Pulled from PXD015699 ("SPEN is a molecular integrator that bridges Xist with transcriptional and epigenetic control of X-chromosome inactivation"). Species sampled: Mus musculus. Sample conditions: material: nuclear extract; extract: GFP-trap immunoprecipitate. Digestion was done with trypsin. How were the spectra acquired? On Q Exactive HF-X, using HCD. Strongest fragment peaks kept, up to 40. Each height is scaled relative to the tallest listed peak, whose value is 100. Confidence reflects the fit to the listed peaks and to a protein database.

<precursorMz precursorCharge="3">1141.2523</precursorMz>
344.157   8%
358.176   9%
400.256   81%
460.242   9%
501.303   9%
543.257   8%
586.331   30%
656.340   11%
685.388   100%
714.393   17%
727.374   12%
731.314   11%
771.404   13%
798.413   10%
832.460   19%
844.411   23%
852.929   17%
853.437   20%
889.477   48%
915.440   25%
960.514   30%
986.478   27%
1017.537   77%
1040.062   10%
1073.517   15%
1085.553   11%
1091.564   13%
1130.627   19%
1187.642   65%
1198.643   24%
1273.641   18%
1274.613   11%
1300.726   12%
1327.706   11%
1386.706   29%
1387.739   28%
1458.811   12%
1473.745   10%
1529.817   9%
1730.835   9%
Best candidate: GMPPYGQLAASSLLSQQYAASLGLGAGFPSTPVGK
Confidence: very strong, 99%
Molecular formula: C154H241N39O47S
Share of listed intensity explained: 73%
From protein: Protein LSM14 homolog B (Lsm14b, Q8CGC4)
Protein positions: 119-153
Species: Mus musculus
Neutral mass: 3420.735 Da
Identified fragments:
- 685.388: y7
- 400.256: y4
- 1017.537: y11
- 1187.642: y13
- 889.477: y9
- 960.514: y10
- 1386.706: b14
- 986.478: b10
- 915.440: b9
- 844.411: b8
- 832.460: y8
- 1130.627: y12
- 1273.641: b13
- 1073.517: b11
- 1300.726: y14
- 1458.811: y16
- 656.340: int(PPYGQL)
- 731.314: b7
- 1473.745: b15
- 1529.817: y17
- 501.303: y5
- 358.176: int(PPY)
- 543.257: int(PPYGQ)
- 344.157: int(SQQ)